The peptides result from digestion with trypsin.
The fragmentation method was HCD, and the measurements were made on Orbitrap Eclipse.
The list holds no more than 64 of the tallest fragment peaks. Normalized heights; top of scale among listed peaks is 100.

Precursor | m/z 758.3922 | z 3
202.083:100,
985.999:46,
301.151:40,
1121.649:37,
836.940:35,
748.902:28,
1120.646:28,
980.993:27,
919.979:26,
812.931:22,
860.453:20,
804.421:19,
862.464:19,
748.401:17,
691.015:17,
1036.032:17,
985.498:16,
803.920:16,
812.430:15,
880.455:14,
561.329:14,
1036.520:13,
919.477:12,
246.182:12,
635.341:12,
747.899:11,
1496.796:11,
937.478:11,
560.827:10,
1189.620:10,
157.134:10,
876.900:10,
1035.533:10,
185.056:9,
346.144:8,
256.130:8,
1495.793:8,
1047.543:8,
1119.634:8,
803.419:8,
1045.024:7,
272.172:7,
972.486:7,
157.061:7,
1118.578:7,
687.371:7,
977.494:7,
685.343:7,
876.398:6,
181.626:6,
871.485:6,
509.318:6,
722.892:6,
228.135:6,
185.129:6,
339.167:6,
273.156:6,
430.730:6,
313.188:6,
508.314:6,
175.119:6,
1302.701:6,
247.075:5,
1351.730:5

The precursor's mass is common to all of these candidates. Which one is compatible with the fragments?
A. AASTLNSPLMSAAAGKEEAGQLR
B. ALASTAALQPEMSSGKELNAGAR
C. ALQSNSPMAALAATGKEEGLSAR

The answer is C. Tally of matched b and y ions: 1 for A, 4 for B and 14 for C.

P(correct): 0.99
Marked peaks: 175.119 y1 | 1047.543 y10 | 1118.578 y11 | 1189.620 y12 | 1302.701 y13 | 687.371 y14++ | 722.892 y15++ | 836.940 y17++ | 880.455 y18++ | 937.478 y19++ | 980.993 y20++ | 1045.024 y21++ | 185.129 b2 | 313.188 b3 | 972.486 y20-NH3++ | 157.134 a2 | 301.151 int(AATG)